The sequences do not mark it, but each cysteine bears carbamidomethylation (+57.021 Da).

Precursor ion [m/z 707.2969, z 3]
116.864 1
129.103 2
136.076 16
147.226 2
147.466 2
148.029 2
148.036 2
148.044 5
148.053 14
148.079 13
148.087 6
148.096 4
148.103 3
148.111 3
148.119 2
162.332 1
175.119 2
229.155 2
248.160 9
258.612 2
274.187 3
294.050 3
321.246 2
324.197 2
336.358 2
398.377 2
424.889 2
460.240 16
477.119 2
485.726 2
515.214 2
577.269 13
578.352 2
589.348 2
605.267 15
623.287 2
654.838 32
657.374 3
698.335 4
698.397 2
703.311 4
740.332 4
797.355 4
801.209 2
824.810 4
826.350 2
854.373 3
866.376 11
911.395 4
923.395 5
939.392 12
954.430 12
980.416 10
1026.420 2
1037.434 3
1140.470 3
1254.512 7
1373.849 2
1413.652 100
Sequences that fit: {"GSRGGSGGSYGGGGS(fo)GGGYGGGSGSR": "uncertain"}
Assigned peaks:
mz,ion
136.076,imm(Y)
175.119,y1
577.269,y7
703.311,b9
740.332,y8
797.355,y9
854.373,y10
866.376,b10
911.395,y11
923.395,b11
980.416,b12
1026.420,y12
1037.434,b13
1140.470,y14
1254.512,y16

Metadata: The sample originates from Homo sapiens. Sample details: strain: Jurkat T cells with Raji B cells; material: cell lysate; extract: Strep-Tactin affinity purification of PD-1 complexes. The digestion used trypsin. Data acquired on Orbitrap Fusion Lumos. Fragment peaks have been charge-reduced to 1+ wherever their charge could be determined.